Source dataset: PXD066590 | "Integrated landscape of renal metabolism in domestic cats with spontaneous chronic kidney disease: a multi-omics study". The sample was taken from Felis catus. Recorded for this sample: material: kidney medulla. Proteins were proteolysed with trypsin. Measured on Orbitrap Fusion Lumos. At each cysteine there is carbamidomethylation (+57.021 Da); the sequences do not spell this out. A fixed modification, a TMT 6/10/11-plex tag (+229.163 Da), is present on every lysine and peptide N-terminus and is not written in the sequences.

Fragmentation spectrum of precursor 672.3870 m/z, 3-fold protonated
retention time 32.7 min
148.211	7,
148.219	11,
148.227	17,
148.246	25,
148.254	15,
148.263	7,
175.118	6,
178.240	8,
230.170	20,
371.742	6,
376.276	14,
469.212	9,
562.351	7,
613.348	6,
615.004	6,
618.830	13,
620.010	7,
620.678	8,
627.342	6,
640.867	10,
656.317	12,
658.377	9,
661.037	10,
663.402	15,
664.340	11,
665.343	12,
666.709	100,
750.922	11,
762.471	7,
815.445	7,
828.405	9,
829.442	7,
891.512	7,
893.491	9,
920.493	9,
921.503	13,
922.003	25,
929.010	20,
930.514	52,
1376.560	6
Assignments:
ion	m/z
intact tag	230.170
y1	376.276
y2	562.351
b8-NH3++	618.830
b8++	627.342
y3	663.402
prec-NH3+++	666.709
y10++	750.922
y4	762.471
y11++	815.445
y5	891.512
Likeliest peptide: RELRPNEEVTWK (99%)
Mods: only the fixed ones
Elemental formula: C84[13C]8H149N23[15N]2O25
Mass error: +1.3 ppm
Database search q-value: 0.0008
Species: Felis catus
Precursor neutral mass: 2014.139 Da
Residues the ladder does not order: L3-E7